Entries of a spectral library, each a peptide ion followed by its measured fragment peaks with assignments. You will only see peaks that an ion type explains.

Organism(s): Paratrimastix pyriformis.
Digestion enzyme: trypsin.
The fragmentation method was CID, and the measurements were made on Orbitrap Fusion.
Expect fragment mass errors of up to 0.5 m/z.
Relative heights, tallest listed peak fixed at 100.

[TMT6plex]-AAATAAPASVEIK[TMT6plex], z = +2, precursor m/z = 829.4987
273.2: 3 a(1), 301.3: 8 b(1), 372.3: 16 b(2), 376.3: 22 y(1), 443.2: 26 b(3), 471.4: 8 y(2)-H2O
489.3: 16 y(2), 516.3: 4 a(4), 526.2: 4 b(4)-H2O, 544.4: 22 b(4), 597.3: 13 b(5)-H2O, 615.3: 28 b(5)
618.4: 14 y(3), 686.3: 100 b(6), 687.5: 6 b(6) isotope, 717.4: 7 y(4), 804.4: 10 y(5), 820.5: 37 parent-H2O(2+)
854.5: 6 b(8), 875.7: 4 y(6), 941.5: 4 b(9), 972.7: 99 y(7), 1022.7: 7 b(10)-H2O, 1043.9: 39 y(8)
1114.8: 22 y(9), 1115.6: 4 y(9) isotope, 1169.7: 14 b(11), 1216.0: 20 y(10), 1282.9: 9 b(12), 1286.9: 17 y(11)
1358.0: 12 y(12)
Match confidence: 0.99

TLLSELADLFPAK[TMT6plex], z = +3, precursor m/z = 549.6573
187.3: 3 a(2), 215.2: 4 b(2), 272.6: 100 y(3)(2+) or b(5)(2+), 346.3: 21 y(4)(2+), 376.3: 16 y(1), 447.2: 17 y(2)
460.5: 4 y(6)(2+), 478.8: 12 b(9)(2+), 495.9: 5 y(7)(2+), 544.3: 78 b(5) or y(3), 636.6: 2 b(12)(2+), 657.3: 3 b(6)
691.3: 3 y(4), 716.9: 6 y(11)(2+), 728.4: 3 b(7), 729.3: 2 b(7) isotope, 843.5: 12 b(8), 956.7: 38 b(9)
1085.6: 7 b(10)-H2O, 1086.6: 3 b(10)-H2O isotope, 1103.7: 23 y(8) or b(10)
Match confidence: 0.99

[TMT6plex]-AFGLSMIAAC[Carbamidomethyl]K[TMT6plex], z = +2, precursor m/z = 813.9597
273.3: 9 a(1), 301.2: 28 b(1), 376.3: 21 y(1), 448.4: 29 b(2), 505.2: 37 b(3) or y(7)(2+), 536.2: 45 y(2)
537.2: 5 y(2) isotope, 607.3: 60 y(3), 608.2: 5 y(3) isotope, 618.4: 60 b(4), 619.4: 4 b(4) isotope, 678.3: 100 y(4)
687.4: 14 b(5)-H2O, 705.4: 59 b(5), 791.5: 62 y(5), 805.0: 49 parent-H2O(2+), 818.5: 15 b(6)-H2O, 836.5: 53 b(6)
837.7: 5 b(6) isotope, 921.6: 7 a(7), 922.5: 44 y(6), 949.6: 84 b(7), 1009.5: 98 y(7), 1010.4: 11 y(7) isotope
1020.6: 65 b(8), 1091.6: 33 b(9), 1122.8: 16 y(8), 1123.7: 4 y(8) isotope, 1179.8: 69 y(9), 1251.7: 15 b(10)
Match confidence: 0.99

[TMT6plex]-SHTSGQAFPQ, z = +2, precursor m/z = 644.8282
227.2: 3 y(2)-NH3, 244.2: 47 y(2), 391.2: 6 y(3), 449.7: 11 b(7)(2+), 462.2: 1 y(4), 523.3: 24 b(8)(2+)
555.4: 1 b(3), 571.7: 7 b(9)(2+), 636.0: 8 parent-H2O(2+), 827.5: 3 b(6), 898.5: 11 b(7), 1045.6: 100 b(8)
Match confidence: 0.99